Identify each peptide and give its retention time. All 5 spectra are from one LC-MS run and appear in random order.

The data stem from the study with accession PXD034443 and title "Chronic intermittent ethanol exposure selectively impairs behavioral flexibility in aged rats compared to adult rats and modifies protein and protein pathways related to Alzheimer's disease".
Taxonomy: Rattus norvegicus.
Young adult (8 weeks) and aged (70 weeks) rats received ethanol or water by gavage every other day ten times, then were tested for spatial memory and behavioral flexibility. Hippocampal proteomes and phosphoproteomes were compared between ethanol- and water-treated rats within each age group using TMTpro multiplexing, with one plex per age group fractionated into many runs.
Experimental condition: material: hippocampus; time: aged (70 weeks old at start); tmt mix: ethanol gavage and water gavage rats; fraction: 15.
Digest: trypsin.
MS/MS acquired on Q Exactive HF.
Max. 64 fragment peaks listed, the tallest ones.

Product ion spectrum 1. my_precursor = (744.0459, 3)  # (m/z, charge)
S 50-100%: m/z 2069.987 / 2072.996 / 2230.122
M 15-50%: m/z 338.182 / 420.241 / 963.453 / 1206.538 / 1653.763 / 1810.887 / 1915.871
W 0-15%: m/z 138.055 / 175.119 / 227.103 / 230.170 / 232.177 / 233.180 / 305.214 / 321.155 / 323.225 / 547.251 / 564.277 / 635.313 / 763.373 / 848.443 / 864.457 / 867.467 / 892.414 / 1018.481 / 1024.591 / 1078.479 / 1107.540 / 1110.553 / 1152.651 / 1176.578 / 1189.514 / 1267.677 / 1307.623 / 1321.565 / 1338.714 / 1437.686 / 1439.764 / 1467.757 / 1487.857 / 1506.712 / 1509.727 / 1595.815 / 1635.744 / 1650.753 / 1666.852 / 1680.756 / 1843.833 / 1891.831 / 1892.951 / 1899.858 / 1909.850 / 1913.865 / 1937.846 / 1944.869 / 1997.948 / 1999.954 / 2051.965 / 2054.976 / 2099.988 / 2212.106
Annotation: y1 = 175.119 | cleaved tag = 305.214 | y2-NH3 = 321.155 | y2 = 338.182 | b1 = 420.241 | y4-NH3 = 547.251 | y4 = 564.277 | y5 = 635.313 | y6 = 763.373 | y7 = 892.414 | y8 = 963.453 | b4 = 1024.591 | y9 = 1078.479 | b5 = 1152.651 | y10-NH3 = 1189.514 | y10 = 1206.538 | b6 = 1267.677 | y11 = 1321.565 | b7 = 1338.714 | a8 = 1439.764 | b8 = 1467.757 | b9 = 1595.815 | b10 = 1666.852 | y13 = 1810.887 | b12 = 1892.951 | prec = 2230.122
First choice: [+304.2071]-N[+0.9840]GK[+304.2071]DQDAEQAPEYR, 0.99
Eluted at 31.0 min

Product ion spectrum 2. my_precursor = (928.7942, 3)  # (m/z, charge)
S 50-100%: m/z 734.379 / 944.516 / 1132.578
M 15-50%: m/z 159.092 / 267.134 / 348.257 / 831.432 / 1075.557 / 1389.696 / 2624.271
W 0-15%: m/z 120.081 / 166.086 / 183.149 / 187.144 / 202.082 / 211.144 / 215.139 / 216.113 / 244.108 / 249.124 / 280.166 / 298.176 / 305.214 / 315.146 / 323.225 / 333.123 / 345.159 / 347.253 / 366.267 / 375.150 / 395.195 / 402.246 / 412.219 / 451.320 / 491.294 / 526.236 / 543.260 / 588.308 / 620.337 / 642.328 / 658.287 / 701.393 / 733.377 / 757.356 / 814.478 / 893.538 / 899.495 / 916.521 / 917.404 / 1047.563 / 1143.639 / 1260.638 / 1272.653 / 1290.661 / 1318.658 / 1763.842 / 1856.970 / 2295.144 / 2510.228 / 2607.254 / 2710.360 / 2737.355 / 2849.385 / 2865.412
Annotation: imm F = 120.081 | imm W = 159.092 | y1 = 166.086 | PL-CO internal = 183.149 | LT-CO internal = 187.144 | SN internal = 202.082 | PL internal = 211.144 | LT internal = 215.139 | GW-CO internal = 216.113 | GW internal = 244.108 | y2-H2O = 249.124 | y2 = 267.134 | PLS-H2O internal = 280.166 | PLS internal = 298.176 | cleaved tag = 305.214 | GWA internal = 315.146 | SNM internal = 333.123 | WAS internal = 345.159 | MGW internal = 375.150 | PLSN internal = 412.219 | b1 = 491.294 | PLSNM internal = 543.260 | b2 = 620.337 | PLSNMV internal = 642.328 | b3 = 734.379 | b4 = 831.432 | a5 = 916.521 | b5 = 944.516 | a6 = 1047.563 | b6 = 1075.557 | b7 = 1132.578 | a8 = 1290.661 | b8 = 1318.658 | b9 = 1389.696 | b13 = 1763.842
First choice: [+304.2071]-WENPLMGWASTADPLSNMVLTF, 0.99
Eluted at 108.9 min

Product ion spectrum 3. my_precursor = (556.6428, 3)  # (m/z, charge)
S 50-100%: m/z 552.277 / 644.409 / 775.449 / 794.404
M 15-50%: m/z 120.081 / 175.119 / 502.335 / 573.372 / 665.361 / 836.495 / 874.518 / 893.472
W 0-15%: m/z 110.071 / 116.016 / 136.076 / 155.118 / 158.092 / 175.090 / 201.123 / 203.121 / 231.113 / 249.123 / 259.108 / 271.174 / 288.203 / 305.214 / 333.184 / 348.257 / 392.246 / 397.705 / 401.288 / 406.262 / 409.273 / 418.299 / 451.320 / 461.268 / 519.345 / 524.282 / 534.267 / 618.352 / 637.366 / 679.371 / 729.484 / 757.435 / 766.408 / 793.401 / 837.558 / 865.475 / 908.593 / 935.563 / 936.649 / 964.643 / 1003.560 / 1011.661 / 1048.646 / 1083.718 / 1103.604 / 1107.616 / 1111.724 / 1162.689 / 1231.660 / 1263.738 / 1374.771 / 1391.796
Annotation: y1-NH3 = 158.092 | y1 = 175.119 | y2-NH3 = 271.174 | y2 = 288.203 | cleaved tag = 305.214 | b1 = 392.246 | y3 = 401.288 | y4 = 502.335 | a2 = 524.282 | b2-H2O = 534.267 | b2 = 552.277 | y5 = 573.372 | a3 = 637.366 | y6 = 644.409 | b3 = 665.361 | y7-H2O = 757.435 | a4 = 766.408 | y7 = 775.449 | b4 = 794.404 | a5 = 865.475 | y8 = 874.518 | b5 = 893.472 | y9 = 1003.560
First choice: [+304.2071]-SC[+57.0215]LEVMAATLLR, 0.99
Eluted at 94.0 min

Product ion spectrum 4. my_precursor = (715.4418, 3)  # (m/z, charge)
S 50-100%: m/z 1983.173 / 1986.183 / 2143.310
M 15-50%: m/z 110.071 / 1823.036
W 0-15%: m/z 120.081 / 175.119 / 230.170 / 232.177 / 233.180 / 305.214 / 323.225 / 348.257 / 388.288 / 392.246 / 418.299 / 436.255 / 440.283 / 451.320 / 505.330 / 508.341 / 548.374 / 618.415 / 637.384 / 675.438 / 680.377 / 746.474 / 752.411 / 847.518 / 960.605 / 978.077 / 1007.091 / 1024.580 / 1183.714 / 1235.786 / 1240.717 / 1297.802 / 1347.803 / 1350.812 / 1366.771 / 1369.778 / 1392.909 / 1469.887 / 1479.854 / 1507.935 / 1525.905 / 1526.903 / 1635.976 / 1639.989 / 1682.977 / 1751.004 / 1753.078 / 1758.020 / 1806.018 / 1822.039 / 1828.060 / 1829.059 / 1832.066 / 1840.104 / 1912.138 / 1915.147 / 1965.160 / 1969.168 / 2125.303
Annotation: cleaved tag = 305.214 | b1 = 392.246 | y1 = 451.320 | b2 = 505.330 | y2 = 508.341 | b3 = 618.415 | y3 = 637.384 | b4 = 675.438 | b5 = 746.474 | y4 = 752.411 | b6 = 847.518 | b7 = 960.605 | y6 = 1297.802 | b8 = 1392.909 | y8 = 1469.887 | b9 = 1507.935 | y9 = 1526.903 | y10 = 1639.989 | y11 = 1753.078
First choice: [+304.2071]-SILGATLK[+304.2071]DEGK[+304.2071], 0.99
Eluted at 62.2 min

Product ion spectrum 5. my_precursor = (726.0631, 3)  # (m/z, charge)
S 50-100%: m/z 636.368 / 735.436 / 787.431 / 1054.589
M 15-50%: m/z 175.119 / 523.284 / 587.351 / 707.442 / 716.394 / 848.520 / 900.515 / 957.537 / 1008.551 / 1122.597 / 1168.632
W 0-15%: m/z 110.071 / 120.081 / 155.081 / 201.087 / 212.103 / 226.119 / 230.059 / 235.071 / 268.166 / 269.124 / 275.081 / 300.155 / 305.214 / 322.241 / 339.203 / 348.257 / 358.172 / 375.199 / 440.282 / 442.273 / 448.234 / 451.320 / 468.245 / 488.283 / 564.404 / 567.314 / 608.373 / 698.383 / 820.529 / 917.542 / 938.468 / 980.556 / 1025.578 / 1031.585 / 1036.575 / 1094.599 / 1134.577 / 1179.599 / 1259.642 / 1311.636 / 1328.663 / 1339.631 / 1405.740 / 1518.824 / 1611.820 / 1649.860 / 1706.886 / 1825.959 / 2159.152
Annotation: PG internal = 155.081 | y1 = 175.119 | AE internal = 201.087 | NP internal = 212.103 | PGL internal = 268.166 | NPG internal = 269.124 | C[+57.0215]N internal = 275.081 | AEV internal = 300.155 | cleaved tag = 305.214 | PGLA internal = 339.203 | y3-NH3 = 358.172 | y3 = 375.199 | PGLAE internal = 468.245 | y4 = 488.283 | b1 = 523.284 | PGLAEV internal = 567.314 | y5 = 587.351 | a2 = 608.373 | b2 = 636.368 | y6-H2O = 698.383 | a3 = 707.442 | y6 = 716.394 | b3 = 735.436 | y7 = 787.431 | a4 = 820.529 | b4 = 848.520 | y8 = 900.515 | y9 = 957.537 | a5 = 980.556 | b5 = 1008.551 | y10-H2O = 1036.575 | y10 = 1054.589 | a6 = 1094.599 | b6 = 1122.597 | y11 = 1168.632 | b8-NH3 = 1259.642 | y12-NH3 = 1311.636 | y12 = 1328.663
First choice: [+304.2071]-W[+31.9898]LVLC[+57.0215]NPGLAEVIAER, 0.90
Eluted at 94.8 min